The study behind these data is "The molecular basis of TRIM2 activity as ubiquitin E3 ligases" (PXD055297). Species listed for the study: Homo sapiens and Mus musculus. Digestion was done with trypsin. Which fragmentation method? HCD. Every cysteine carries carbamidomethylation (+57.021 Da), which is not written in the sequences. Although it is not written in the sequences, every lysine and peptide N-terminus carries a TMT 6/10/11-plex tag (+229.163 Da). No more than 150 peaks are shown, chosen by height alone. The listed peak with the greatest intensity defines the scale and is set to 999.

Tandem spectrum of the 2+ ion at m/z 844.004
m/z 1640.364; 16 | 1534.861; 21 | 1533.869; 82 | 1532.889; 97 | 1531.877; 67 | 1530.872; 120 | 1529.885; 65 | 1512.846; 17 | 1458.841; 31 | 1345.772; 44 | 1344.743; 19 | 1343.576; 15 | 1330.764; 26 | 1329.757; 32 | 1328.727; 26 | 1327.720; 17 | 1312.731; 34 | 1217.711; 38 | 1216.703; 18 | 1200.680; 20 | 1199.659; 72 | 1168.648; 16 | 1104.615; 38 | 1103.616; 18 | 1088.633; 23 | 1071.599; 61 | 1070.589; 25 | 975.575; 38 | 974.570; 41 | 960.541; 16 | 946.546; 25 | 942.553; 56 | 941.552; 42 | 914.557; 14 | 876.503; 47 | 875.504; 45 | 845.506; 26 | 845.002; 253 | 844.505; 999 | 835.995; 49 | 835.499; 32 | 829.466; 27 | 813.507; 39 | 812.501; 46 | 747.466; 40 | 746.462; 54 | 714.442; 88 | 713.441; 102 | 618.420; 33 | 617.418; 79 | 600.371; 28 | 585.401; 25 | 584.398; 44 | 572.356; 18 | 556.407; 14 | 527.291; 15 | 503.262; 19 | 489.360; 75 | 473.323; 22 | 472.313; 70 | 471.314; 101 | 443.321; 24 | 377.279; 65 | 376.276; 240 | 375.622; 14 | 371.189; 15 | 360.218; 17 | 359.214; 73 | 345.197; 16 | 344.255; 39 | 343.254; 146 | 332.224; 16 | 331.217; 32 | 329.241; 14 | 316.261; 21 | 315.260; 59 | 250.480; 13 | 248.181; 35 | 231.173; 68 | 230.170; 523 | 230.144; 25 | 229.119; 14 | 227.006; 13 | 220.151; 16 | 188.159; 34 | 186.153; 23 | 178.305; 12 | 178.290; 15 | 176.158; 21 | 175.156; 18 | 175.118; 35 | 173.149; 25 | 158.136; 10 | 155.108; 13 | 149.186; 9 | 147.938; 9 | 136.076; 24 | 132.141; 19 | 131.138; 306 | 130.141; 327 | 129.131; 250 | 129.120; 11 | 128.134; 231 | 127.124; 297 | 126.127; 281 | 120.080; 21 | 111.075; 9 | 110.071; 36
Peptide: LQLEVEEQLK [confident]
Modifications: only the fixed ones | Molecular formula: C70[13C]8H133N15[15N]2O23 | Calculated monoisotopic mass: 1685.9969 Da | Explained intensity: 56% | Backbone bonds with an ion: 9 of 9 | Protein match: HAUS augmin-like complex subunit 4 (Haus4, Q8BFT2) | Protein positions: 164-173 | Organism: Mus musculus | Precursor neutral mass: 1685.993 Da | Order taken from the database: none
Peak labels: reporter ion (126.127), reporter ion (127.124), reporter ion (128.134), reporter ion (129.131), reporter ion (130.141), reporter ion (131.138), reporter ion isotope (132.141), cleaved tag (230.170), cleaved tag isotope (231.173), a1+ (315.260), a1+ isotope (316.261), b1+ (343.254), b1+ isotope (344.255), y1+ (376.276), y1+ isotope (377.279), a2+ (443.321), b2+ (471.314), y2+ (489.360), a3+ (556.407), b3+ (584.398), b3+ isotope (585.401), y3+ (617.418), y3+ isotope (618.420), b4+ (713.441), b4+ isotope (714.442), y4+ (746.462), y4+ isotope (747.466), b5+ (812.501), b5+ isotope (813.507), p-NH3++ (835.499), p-NH3++ isotope (835.995), y5+ (875.504), y5+ isotope (876.503), b6+ (941.552), y6+ (974.570), y6+ isotope (975.575), b7+ (1070.589), y7+ (1103.616), y8+ (1216.703), y9-NH3+ (1327.720), y9-NH3+ isotope (1328.727)